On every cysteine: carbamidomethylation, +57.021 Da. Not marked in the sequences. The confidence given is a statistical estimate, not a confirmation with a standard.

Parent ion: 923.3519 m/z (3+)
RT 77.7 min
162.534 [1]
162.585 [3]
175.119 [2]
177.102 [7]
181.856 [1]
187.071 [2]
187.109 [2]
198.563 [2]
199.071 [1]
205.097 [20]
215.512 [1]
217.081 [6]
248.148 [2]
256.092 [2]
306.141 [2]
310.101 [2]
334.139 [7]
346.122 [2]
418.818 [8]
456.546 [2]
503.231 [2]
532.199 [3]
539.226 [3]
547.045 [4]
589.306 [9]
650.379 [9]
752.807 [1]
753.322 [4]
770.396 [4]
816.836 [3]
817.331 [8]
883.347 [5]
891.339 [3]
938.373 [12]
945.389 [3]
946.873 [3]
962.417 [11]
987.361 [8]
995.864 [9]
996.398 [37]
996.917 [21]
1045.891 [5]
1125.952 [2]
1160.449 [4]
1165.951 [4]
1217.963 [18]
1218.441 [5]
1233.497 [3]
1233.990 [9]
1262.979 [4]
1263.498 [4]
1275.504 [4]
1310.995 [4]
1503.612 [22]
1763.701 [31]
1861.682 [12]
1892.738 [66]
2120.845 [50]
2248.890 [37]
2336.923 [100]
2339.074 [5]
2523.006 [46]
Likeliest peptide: FGESEEVEMEVES[Phospho]EDEEDERER
Confidence: 0.99
Mods: phosphorylation on S13
Chemical formula: C107H163N28O54PS
Monoisotopic mass: 2767.0328 Da
Matched intensity: 68%
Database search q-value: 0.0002
Protein: Splicing factor 3A subunit 1 (sf3a1, A0A6P6PWV3)
Protein positions: 307-328
Order taken from the database: S4-V7, M9-E14, E16-D18, E19-E21
Labelled peaks:
y19-H3PO4: 2336.92
y15-H3PO4: 1892.74
y17-H3PO4: 2120.85
y21-H3PO4: 2523.01
y14-H3PO4: 1763.70
y12-H3PO4: 1503.61
b2: 205.10
y19^2+: 1217.96
y14: 1861.68
y7: 962.42
y20-H3PO4^2+ isotope: 1233.99
y15^2+: 995.86
y4: 589.31
b3: 334.14
a2: 177.10
ES internal: 217.08
y21^2+: 1311.00
y10-H3PO4: 1275.50
y8^2+: 539.23
y20-H3PO4^2+: 1233.50
b5-H2O: 532.20
y15-H3PO4^2+: 946.87
y13-H3PO4^2+: 816.84
y7-NH3: 945.39
y1: 175.12
ESE internal: 346.12
a3: 306.14
GE internal: 187.07
ES-H2O internal: 199.07

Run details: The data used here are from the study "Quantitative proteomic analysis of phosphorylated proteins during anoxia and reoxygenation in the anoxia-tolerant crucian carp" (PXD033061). Sample source (organism): Carassius carassius. Proteolysis: trypsin. Analysis was carried out on Q Exactive.